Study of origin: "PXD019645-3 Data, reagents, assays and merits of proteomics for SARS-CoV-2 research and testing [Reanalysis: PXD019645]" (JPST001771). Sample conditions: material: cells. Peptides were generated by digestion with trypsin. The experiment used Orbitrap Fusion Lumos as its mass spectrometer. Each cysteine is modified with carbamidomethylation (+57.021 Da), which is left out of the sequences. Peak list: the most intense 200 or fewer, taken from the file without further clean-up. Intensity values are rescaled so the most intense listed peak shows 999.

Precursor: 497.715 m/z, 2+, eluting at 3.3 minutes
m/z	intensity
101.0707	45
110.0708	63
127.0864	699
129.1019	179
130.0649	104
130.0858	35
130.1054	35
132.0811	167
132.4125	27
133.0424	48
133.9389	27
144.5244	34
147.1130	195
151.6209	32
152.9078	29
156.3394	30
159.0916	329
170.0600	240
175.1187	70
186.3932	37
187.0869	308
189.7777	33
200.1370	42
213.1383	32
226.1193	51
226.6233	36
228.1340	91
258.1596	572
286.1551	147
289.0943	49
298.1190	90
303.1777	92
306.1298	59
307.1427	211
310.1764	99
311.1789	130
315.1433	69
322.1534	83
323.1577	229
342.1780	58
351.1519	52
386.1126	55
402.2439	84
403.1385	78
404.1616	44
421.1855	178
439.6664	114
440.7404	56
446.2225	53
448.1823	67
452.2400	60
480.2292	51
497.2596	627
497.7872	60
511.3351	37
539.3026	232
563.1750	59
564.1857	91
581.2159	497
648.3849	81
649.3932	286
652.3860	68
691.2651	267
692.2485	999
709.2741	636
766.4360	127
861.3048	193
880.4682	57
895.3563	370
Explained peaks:
* 147.1130 = y(1)+ +K
* 307.1427 = y(2)+ +C
* 421.1855 = y(3)+ +N
* 581.2159 = y(4)+ +C
* 709.2741 = y(5)+ +Q
* 895.3563 = y(6)+ +W
* 448.1823 = y(6)++
* 286.1551 = b(2)+ +VW
* 129.1019 = y(1)-H2O+
* 130.0858 = y(1)-NH3+
* 404.1616 = y(3)-NH3+
* 564.1857 = y(4)-NH3+
* 692.2485 = y(5)-NH3+
* 439.6664 = y(6)-NH3++
* 258.1596 = a(2)+
* 289.0943 = internal QC
* 315.1433 = internal WQ
* 403.1385 = internal QCN
* 101.0707 = Imm-Q
* 133.0424 = Imm-C(cam)
* 159.0916 = Imm-W
* 130.1054 = y(1)-H2O+ M+1
Ranked matches: {"VWQCNCK": "confident, 99%"}
Monoisotopic mass: 993.4161 Da | Share of listed intensity explained: 48% | Order not fixed by the main ion series: none